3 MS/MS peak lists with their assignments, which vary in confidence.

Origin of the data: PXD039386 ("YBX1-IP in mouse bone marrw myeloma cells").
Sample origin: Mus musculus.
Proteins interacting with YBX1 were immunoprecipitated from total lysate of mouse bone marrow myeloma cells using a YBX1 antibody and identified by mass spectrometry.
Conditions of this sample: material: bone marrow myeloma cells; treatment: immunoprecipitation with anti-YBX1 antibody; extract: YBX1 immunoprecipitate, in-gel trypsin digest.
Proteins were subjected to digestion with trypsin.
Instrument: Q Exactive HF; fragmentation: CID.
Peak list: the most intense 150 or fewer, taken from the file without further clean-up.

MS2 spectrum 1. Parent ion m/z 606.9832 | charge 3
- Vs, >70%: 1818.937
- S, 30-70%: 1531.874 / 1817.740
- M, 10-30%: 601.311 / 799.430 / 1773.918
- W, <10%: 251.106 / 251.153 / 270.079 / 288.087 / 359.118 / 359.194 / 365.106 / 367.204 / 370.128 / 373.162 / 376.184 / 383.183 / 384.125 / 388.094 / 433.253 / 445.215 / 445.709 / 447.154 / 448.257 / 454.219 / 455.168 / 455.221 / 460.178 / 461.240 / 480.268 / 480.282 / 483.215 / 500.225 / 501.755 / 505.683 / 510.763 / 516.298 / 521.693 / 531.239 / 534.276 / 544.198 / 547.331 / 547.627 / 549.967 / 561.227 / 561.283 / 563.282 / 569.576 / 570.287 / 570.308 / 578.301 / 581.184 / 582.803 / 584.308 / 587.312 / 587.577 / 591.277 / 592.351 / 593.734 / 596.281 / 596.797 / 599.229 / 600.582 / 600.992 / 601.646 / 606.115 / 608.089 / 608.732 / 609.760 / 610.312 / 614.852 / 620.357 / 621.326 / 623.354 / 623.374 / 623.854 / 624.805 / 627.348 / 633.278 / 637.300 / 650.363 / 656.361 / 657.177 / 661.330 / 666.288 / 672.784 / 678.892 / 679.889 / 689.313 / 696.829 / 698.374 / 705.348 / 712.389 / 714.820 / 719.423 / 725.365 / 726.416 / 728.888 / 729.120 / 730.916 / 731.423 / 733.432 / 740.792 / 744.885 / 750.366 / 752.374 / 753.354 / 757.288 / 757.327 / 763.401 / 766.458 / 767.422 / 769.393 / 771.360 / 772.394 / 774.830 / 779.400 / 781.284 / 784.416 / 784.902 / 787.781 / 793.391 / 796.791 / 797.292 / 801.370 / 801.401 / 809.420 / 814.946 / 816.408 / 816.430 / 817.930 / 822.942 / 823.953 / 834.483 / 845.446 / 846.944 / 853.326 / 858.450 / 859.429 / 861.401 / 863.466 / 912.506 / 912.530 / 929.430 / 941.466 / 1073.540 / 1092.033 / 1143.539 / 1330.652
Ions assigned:
288.087: b(2)
359.118: b(3)
367.204: y(3)
445.215: b(8)-H2O²⁺
445.709: b(8)-NH3²⁺
448.257: y(8)-NH3²⁺
454.219: b(8)²⁺
480.282: y(4)
501.755: b(9)-H2O²⁺
510.763: b(9)²⁺
516.298: y(9)-H2O²⁺
561.283: b(10)²⁺
596.797: b(11)²⁺
600.992: p-H2O³⁺
601.311: p-NH3³⁺
601.646: p-NH3³⁺ M+1
614.852: y(11)-NH3²⁺
623.354: y(11)²⁺
623.854: y(11)²⁺ M+1
627.348: y(5)
661.330: b(12)-H2O²⁺
678.892: y(12)-NH3²⁺
698.374: y(6)
730.916: y(13)²⁺
731.423: y(13)²⁺ M+1
752.374: b(7)-H2O
753.354: b(7)-NH3
799.430: y(7)
814.946: y(15)-H2O²⁺
823.953: y(15)²⁺
912.530: y(8)
1531.874: y(14)
1818.937: p
Leading candidate: (+57.02)-DDASKPVHLTAFLGYK [tentative, 60%]; D(+57.02)DASKPVHLTAFLGYK [speculative, 25%]

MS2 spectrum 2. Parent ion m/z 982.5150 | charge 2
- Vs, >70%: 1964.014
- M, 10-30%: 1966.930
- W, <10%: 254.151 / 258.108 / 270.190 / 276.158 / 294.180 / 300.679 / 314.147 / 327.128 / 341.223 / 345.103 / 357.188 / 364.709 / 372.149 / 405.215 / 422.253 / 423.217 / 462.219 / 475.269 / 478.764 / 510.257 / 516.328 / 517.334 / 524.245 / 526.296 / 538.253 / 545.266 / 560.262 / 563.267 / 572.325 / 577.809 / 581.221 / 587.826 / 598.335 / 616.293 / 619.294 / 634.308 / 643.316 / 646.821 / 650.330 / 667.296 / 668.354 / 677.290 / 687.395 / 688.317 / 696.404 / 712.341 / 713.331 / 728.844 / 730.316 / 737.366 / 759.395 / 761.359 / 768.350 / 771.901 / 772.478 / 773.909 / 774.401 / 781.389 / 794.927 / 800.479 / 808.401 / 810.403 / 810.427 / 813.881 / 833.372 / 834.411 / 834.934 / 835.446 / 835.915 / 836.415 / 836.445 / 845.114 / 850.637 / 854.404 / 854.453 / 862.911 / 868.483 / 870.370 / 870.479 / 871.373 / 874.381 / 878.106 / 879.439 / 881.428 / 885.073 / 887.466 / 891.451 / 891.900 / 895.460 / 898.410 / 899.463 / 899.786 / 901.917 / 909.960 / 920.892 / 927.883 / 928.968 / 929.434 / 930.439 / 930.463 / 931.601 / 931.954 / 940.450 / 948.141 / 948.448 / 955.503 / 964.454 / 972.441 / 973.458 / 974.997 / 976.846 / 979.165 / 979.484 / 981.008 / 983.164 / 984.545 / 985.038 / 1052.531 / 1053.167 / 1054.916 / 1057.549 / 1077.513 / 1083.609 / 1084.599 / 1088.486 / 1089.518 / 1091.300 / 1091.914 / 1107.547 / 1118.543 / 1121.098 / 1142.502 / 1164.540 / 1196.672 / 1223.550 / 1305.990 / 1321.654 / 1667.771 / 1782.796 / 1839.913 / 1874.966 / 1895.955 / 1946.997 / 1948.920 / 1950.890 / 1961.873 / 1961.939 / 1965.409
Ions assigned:
270.190: b(2)
294.180: y(2)
405.215: y(3)-H2O
423.217: y(3)
516.328: b(4)
517.334: b(4) M+1
538.253: y(4)
667.296: y(5)
687.395: b(6)
768.350: y(6)
772.478: a(7)
800.479: b(7)
835.915: b(15)²⁺
836.415: b(15)²⁺ M+1
881.428: y(7)
895.460: y(16)-H2O²⁺
1083.609: b(10)
1164.540: y(10)
1196.672: b(11)
1964.014: p
Leading candidate: RLFVGNLPADITEDEFK [speculative, 30%]

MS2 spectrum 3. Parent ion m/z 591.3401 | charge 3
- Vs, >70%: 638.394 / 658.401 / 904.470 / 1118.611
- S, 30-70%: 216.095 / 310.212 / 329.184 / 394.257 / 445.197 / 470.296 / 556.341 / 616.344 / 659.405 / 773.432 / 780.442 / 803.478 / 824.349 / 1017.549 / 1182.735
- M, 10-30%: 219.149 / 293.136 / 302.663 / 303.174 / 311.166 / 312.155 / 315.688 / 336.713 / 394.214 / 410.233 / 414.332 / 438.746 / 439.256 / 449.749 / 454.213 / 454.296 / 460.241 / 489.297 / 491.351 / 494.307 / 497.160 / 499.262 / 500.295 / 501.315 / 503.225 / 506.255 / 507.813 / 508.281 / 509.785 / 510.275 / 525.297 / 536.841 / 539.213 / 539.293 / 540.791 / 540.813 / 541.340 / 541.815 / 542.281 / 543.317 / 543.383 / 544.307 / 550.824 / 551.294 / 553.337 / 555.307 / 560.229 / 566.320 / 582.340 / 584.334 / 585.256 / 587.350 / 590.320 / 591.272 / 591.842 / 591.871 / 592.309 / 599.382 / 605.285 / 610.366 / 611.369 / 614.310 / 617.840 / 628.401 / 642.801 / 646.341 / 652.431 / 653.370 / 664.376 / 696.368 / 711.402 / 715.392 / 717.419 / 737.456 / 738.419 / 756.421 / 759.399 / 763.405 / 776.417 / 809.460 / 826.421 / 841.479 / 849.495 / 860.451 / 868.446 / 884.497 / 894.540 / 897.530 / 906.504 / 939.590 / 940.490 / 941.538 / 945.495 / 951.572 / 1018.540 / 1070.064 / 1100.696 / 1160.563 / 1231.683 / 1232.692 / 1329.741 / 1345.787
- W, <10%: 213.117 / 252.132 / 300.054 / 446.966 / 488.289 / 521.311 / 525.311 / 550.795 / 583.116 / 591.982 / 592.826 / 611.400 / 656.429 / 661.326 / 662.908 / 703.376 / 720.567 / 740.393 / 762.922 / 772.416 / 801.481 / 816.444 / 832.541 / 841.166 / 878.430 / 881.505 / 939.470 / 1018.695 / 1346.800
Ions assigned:
303.174: y(2)
329.184: SQL internal
410.233: b(4)-H2O
488.289: y(3)
541.340: b(5)
550.795: y(9)-H2O²⁺
551.294: y(9)-NH3²⁺
616.344: y(10)²⁺
658.401: y(5)
659.405: y(5) M+1
664.376: y(11)-NH3²⁺
737.456: b(7)-H2O
773.432: y(6)
780.442: y(13)²⁺
904.470: y(7)
1017.549: y(8)
1118.611: y(9)
1231.683: y(10)
1232.692: y(10) M+1
Leading candidate: IVSQLLTLMDGLK(+57.02)QR [fair, 70%]